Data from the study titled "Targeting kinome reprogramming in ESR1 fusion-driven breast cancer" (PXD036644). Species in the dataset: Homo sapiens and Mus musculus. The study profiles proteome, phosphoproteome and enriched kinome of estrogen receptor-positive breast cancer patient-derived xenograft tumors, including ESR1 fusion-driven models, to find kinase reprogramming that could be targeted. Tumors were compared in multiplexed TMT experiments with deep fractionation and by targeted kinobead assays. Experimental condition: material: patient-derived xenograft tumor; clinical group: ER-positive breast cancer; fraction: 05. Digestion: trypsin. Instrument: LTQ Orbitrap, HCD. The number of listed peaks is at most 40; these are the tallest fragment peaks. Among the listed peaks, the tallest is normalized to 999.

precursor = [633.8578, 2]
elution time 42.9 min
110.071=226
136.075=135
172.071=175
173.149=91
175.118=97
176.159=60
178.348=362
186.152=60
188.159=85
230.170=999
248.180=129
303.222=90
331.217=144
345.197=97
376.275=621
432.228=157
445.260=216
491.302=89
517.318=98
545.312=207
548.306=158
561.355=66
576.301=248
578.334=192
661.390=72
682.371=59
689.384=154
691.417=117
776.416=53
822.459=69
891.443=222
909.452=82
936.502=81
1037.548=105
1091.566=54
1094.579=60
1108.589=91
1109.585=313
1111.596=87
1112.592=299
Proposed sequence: [TMT6plex]-TNMLSDK[TMT6plex]
Reliability: 99%
Modifications: a TMT 6/10/11-plex tag on the N-terminus and a TMT 6/10/11-plex tag on K7
Explained intensity: 52%
Bonds covered: 6 of 6
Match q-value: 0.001
Stretches of unproven order: none
Ions assigned:
* 230.170 = whole tag
* 303.222 = a1
* 331.217 = b1
* 376.275 = y1
* 445.260 = b2
* 491.302 = y2
* 548.306 = a3
* 576.301 = b3
* 578.334 = y3
* 661.390 = a4
* 689.384 = b4
* 691.417 = y4
* 776.416 = b5
* 822.459 = y5
* 891.443 = b6
* 936.502 = y6